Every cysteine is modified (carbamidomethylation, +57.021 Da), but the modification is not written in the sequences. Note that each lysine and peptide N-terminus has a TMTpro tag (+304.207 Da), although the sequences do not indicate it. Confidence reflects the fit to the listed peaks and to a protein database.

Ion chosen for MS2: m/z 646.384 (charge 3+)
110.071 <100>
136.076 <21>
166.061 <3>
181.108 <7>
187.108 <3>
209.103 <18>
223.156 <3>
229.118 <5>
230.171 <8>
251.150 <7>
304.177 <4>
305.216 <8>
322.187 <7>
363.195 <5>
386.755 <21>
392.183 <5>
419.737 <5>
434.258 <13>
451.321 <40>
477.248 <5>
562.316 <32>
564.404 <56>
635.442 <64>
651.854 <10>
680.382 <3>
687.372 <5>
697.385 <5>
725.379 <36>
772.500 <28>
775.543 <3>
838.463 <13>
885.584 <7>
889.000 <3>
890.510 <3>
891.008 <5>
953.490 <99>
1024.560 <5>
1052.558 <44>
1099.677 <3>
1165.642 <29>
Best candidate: EQYLDVLHALK, probability 0.99
Chemical formula: C77[13C]14H147N17[15N]4O24 | Calculated monoisotopic mass: 1936.1279 Da | Bonds covered: 10 of 10 | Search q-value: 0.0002 | Taxon: Homo sapiens | Residues the ladder does not order: none
Peak annotations:
ion	m/z
y1	451.32
y2	564.40
y3	635.44
y4	772.50
y4²⁺	386.76
y5	885.58
y7	1099.68
b1	434.26
b2	562.32
b3	725.38
b4	838.46
b5	953.49
b6	1052.56
b7	1165.64
b8²⁺	651.85
b9²⁺	687.37
a3	697.39
a6	1024.56
internal-HA-CO	181.11
internal-HA	209.10
internal-LH-CO	223.16
internal-LD	229.12
internal-LH	251.15
internal-LHA	322.19
internal-YLD	392.18
H immonium	110.07
Y immonium	136.08
tag ion	305.22

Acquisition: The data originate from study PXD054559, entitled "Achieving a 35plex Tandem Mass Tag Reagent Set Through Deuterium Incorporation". The sample was sourced from Homo sapiens. Enzyme used for proteolysis: trypsin. Fragmentation used: HCD.